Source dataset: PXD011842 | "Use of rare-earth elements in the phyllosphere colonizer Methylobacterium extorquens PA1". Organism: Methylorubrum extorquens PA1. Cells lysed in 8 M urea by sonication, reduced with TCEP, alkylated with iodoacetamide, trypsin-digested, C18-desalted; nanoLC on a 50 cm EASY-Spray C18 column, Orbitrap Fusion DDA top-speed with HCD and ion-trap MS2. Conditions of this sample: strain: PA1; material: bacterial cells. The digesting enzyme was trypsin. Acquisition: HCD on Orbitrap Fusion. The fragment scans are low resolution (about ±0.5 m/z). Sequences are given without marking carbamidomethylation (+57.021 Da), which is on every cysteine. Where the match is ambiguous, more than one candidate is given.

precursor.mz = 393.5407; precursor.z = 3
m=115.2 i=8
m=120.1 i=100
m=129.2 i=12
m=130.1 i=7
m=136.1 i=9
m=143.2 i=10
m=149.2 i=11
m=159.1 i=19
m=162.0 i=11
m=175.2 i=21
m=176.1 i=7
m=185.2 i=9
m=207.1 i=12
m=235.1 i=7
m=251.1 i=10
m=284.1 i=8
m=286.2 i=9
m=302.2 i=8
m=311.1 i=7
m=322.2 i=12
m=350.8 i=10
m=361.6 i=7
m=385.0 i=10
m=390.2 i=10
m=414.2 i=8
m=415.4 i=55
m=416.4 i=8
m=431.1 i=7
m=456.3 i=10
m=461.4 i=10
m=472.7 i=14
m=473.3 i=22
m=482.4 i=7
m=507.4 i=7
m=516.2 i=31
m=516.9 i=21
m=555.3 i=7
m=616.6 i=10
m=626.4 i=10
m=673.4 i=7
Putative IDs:
#1 FSDWAVAARR | 99%
Monoisotopic mass: 1177.5992 Da | Precursor error: +0.9 ppm | Matched intensity: 56% | Cleavages seen: 5 of 9 | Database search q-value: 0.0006 | Order taken from the database: W4-V6, A7-R9
Annotation: 120.1 F immonium; 415.4 y7^2; 516.2 y9^2; 473.3 y4; 175.2 y1; 159.1 W immonium; 472.7 y8^2; 322.2 y6^2 or a3; 207.1 a2; 456.3 y4-NH3; 555.3 y5-NH3; 235.1 b2; 507.4 y9-H2O^2